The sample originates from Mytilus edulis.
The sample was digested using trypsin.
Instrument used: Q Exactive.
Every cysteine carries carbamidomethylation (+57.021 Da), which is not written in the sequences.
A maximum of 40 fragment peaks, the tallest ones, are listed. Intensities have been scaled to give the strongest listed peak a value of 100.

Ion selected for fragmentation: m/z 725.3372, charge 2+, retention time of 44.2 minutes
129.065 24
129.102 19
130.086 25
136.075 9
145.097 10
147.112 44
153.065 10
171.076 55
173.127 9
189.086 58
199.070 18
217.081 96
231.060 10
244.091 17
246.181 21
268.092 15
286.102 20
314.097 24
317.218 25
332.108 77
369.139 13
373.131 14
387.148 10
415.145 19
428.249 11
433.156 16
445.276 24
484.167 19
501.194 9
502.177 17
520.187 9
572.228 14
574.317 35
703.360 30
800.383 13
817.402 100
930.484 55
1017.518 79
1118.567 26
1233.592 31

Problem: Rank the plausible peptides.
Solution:
- TDDTSLNEEQAVK - firm, 99%

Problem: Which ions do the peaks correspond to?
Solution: 129.102 y1-H2O, 130.086 y1-NH3, 147.112 y1, 189.086 a2, 199.070 b2-H2O, 217.081 b2, 231.060 int DD, 244.091 int NE, 246.181 y2, 314.097 b3-H2O, 317.218 y3, 332.108 b3, 369.139 int EEQ-H2O, 373.131 int NEE, 387.148 int EEQ, 415.145 b4-H2O, 428.249 y4-NH3, 433.156 b4, 445.276 y4, 501.194 int NEEQ, 502.177 b5-H2O, 520.187 b5, 574.317 y5, 703.360 y6, 800.383 y7-NH3, 817.402 y7, 930.484 y8, 1017.518 y9, 1118.567 y10, 1233.592 y11

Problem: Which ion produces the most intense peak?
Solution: What appears at m/z 817.402 is y7, namely the last 7 residues (NEEQAVK), charge 1+.

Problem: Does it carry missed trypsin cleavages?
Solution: No missed sites.

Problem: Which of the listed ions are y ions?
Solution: y1, y2, y3, y4, y5, y6, y7, y8, y9, y10 and y11.

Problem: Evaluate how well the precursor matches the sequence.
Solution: Taking 725.3388 as the calculated m/z, the error equals -2.2 ppm.